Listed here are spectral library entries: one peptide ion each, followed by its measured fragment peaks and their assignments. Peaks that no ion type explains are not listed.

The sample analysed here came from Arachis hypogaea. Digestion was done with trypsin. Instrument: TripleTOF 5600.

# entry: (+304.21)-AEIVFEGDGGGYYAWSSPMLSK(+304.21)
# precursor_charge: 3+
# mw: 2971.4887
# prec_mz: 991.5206
(136.076, 10000) <Imm-Y>
(305.211, 4666) <cleaved tag>
(376.248, 5083) <b1>
(451.309, 6343) <y1>
(505.288, 6211) <b2>
(538.340, 3149) <y2>
(618.373, 6782) <b3>
(651.438, 1677) <y3>
(717.440, 8945) <b4>
(864.526, 3220) <b5>
(879.505, 2542) <y5>
(966.538, 3386) <y6>
(1053.580, 2114) <y7>
(1165.577, 2094) <b8>
(1239.675, 1737) <y8>
(1336.666, 1989) <b11>
(1499.747, 1899) <b12>
Est. probability: 99%

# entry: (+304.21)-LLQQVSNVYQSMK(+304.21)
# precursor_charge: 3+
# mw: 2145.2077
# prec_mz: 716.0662
(136.073, 3850) <Imm-Y>
(305.211, 3540) <cleaved tag>
(418.290, 7285) <b1>
(451.317, 10000) <y1>
(531.383, 4062) <b2>
(659.439, 2988) <b3>
(669.393, 2505) <y3>
(680.362, 2494) <y9^2+>
(787.491, 1581) <b4>
(886.563, 1791) <b5>
(960.511, 2178) <y5>
(1087.639, 2642) <b7>
Est. probability: 99%

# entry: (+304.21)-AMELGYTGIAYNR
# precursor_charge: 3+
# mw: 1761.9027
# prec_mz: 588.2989
(136.074, 10000) <Imm-Y>
(158.091, 1229) <y1-17>
(175.118, 3472) <y1>
(272.131, 1479) <y2-17>
(305.210, 4446) <cleaved tag>
(376.249, 5903) <b1>
(452.229, 1390) <y3>
(507.291, 3008) <b2>
(523.254, 2197) <y4>
(636.327, 3040) <b3>
(636.349, 2031) <y5>
(693.366, 4089) <y6>
(794.404, 3127) <y7>
(806.422, 2668) <b5>
Est. probability: 99%